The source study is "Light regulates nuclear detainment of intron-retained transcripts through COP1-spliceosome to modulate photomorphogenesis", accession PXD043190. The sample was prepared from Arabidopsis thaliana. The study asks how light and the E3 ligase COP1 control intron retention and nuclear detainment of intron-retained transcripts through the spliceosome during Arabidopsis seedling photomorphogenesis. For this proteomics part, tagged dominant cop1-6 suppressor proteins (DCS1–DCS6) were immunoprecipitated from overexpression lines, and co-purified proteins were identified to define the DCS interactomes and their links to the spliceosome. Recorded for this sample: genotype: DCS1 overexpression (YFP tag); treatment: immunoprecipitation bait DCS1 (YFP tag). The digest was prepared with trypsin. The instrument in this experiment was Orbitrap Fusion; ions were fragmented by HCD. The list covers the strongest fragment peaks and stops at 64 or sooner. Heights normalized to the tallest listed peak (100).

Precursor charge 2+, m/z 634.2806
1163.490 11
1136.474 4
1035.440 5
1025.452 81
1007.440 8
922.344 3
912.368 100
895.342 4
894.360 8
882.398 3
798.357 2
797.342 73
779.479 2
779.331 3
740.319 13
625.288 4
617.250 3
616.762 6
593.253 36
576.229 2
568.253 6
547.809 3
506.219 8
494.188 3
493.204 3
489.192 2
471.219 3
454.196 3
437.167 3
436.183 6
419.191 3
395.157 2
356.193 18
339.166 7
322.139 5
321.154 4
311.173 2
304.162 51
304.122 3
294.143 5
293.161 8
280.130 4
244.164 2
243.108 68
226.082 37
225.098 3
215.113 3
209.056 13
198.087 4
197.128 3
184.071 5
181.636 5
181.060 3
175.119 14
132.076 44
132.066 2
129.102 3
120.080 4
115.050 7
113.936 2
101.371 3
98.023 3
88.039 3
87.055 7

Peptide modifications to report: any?
No modification to report.

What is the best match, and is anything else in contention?
NQLDGFSSDER
Confidence in the match: high, 99%

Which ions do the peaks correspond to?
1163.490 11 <unassigned>
1136.474 4 <y(10)-NH3>
1035.440 5 <unassigned>
1025.452 81 <y(9)>
1007.440 8 <y(9)-H2O>
922.344 3 <unassigned>
912.368 100 <y(8)>
895.342 4 <y(8)-NH3>
894.360 8 <y(8)-H2O>
882.398 3 <unassigned>
798.357 2 <unassigned>
797.342 73 <y(7)>
779.479 2 <unassigned>
779.331 3 <y(7)-H2O>
740.319 13 <y(6)>
625.288 4 <unassigned>
617.250 3 <unassigned>
616.762 6 <unassigned>
593.253 36 <y(5)>
576.229 2 <y(5)-NH3>
568.253 6 <y(10)-H2O 2+>
547.809 3 <unassigned>
506.219 8 <y(4)>
494.188 3 <unassigned>
493.204 3 <unassigned>
489.192 2 <y(4)-NH3>
471.219 3 <b(4)>
454.196 3 <b(4)-NH3>
437.167 3 <internal FSSD>
436.183 6 <unassigned>
419.191 3 <y(3)>
395.157 2 <unassigned>
356.193 18 <b(3)>
339.166 7 <b(3)-NH3>
322.139 5 <internal FSS>
321.154 4 <unassigned>
311.173 2 <unassigned>
304.162 51 <y(2)>
304.122 3 <unassigned>
294.143 5 <unassigned>
293.161 8 <unassigned>
280.130 4 <unassigned>
244.164 2 <unassigned>
243.108 68 <b(2)>
226.082 37 <b(2)-NH3>
225.098 3 <b(2)-H2O>
215.113 3 <a(2)>
209.056 13 <unassigned>
198.087 4 <unassigned>
197.128 3 <unassigned>
184.071 5 <unassigned>
181.636 5 <unassigned>
181.060 3 <unassigned>
175.119 14 <y(1)>
132.076 44 <unassigned>
132.066 2 <unassigned>
129.102 3 <unassigned>
120.080 4 <imm F>
115.050 7 <unassigned>
113.936 2 <unassigned>
101.371 3 <unassigned>
98.023 3 <unassigned>
88.039 3 <imm D>
87.055 7 <a(1)>

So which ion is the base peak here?
The peak at m/z 912.368 belongs to y(8), i.e. the last 8 residues (DGFSSDER), charge 1+.